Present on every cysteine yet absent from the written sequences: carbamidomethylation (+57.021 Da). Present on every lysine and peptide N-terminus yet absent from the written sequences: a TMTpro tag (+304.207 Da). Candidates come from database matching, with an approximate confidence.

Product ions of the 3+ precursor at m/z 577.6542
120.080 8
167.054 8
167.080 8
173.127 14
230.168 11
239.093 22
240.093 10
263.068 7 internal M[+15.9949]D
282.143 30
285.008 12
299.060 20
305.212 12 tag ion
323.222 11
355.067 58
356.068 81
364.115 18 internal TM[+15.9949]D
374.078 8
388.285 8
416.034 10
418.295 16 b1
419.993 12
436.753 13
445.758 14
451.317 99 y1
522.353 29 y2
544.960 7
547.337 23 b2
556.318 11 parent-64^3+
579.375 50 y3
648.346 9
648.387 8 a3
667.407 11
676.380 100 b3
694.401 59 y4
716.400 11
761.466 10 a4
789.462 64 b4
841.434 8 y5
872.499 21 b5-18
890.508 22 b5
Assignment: LEEITM[+15.9949]DGAK - 0.50; or LEELTM[+15.9949]DGAK - 0.50
Mass alone cannot separate the I and L versions.
Precursor neutral mass: 1729.941 Da

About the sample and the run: TMT-labelled peptides enriched for phosphopeptides (pS/pT/pY), fractionated, analysed by LC-MS with a 180 min gradient. Sample conditions: fraction: 1. The enzyme used for digestion was trypsin. How were the ions fragmented? By HCD.